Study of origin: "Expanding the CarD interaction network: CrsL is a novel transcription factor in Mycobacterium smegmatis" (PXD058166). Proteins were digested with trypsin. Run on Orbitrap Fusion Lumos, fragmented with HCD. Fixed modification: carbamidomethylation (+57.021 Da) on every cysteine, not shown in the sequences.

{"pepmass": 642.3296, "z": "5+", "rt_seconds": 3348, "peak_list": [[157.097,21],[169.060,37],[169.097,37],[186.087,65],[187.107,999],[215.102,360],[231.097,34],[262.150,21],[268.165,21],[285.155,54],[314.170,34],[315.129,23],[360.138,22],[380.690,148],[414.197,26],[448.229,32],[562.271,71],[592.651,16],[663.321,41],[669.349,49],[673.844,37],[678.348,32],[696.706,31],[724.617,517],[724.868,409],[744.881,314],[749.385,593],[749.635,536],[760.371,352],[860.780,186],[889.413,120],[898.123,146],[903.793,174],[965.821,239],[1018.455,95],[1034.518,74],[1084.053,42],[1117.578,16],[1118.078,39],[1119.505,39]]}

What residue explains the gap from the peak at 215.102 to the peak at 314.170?
The spacing of 99.068 matches valine (V), whose residue mass is 99.068.

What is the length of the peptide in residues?
28 residues.

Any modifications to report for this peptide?
Modifications to report: none.

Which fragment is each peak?
ion	m/z
a2	187.107
b14-NH3++	749.385
b2	215.102
y6	760.371
y22+++	860.780
y23+++	903.793
y6++	380.690
y7	889.413
y8	1018.455
y17++	1034.518
y4	562.271
int(GQ)	186.087
int(VGQ)	285.155
y18++	1084.053
y5	663.321
y9	1119.505
int(AP)	169.097
b3	314.170
int(TE)	231.097
y3	448.229
int(VGQE)	414.197
int(GQE)	315.129
int(TEE)	360.138
y2	262.150
int(VG)	157.097

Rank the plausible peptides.
DVVGQEGLDKVFQVLRAPHTEEPTNWSR
Confidence in the match: 99%